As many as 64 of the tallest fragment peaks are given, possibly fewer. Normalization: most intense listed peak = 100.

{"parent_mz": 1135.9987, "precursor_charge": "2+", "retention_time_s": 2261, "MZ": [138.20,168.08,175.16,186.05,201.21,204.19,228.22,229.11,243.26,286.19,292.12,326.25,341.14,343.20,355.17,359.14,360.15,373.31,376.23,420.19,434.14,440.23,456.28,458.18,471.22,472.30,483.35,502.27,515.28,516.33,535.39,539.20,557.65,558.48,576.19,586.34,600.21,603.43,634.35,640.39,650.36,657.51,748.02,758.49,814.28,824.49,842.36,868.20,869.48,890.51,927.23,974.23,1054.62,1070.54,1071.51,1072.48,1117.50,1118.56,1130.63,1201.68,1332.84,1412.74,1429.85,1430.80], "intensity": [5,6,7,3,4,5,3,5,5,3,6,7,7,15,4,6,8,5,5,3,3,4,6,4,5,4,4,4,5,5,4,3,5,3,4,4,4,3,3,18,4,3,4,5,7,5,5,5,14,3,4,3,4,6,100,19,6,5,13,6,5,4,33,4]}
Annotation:
175.16 → y1
343.20 → y3
456.28 → y4
640.39 → y6
1130.63 → y10
1201.68 → y11
1332.84 → y12
1429.85 → y13
1071.51 → y19++
576.19 → b5
842.36 → b7
1070.54 → b9
228.22 → y2-H2O
229.11 → y2-NH3
326.25 → y3-NH3
1412.74 → y13-NH3
359.14 → b3-H2O
360.15 → b3-NH3
824.49 → b7-H2O
814.28 → a7
1430.80 → y13 iso1
Leading candidate: ESC[Carbamidomethyl]QAEHPMASC[Carbamidomethyl]QDALLPAR
P(correct): 99%
Close rivals: nothing close
Chemical formula: C91H147N29O33S3 | Theoretical neutral mass: 2269.9878 Da | Precursor error: -2.2 ppm | Explained intensity: 56% | Bonds covered: 10 of 19 | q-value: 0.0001 | Protein: Transforming acidic coiled-coil-containing protein 2 (TACC2, O95359) | Order not fixed by the main ion series: S2-A5, E6-H7, S11-D14, A15-L16, P18-A19

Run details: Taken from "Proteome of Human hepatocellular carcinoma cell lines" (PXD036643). In terms of species, the sample is from Homo sapiens. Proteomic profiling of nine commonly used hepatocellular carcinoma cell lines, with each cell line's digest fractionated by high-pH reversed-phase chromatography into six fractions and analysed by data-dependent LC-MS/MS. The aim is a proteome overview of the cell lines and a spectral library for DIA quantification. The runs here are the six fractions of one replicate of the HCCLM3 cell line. Conditions of this sample: run type: fraction series; strain: HCCLM3; material: cultured cells; health: hepatocellular carcinoma; medium: DMEM with 10% fetal bovine serum; extract: whole-cell lysate tryptic peptides, high-pH reversed-phase fractionated; fraction: 3. The digest was prepared with trypsin. The spectra come from Q Exactive HF, and fragmentation was by HCD. The fragment scans are low resolution (about ±0.5 m/z).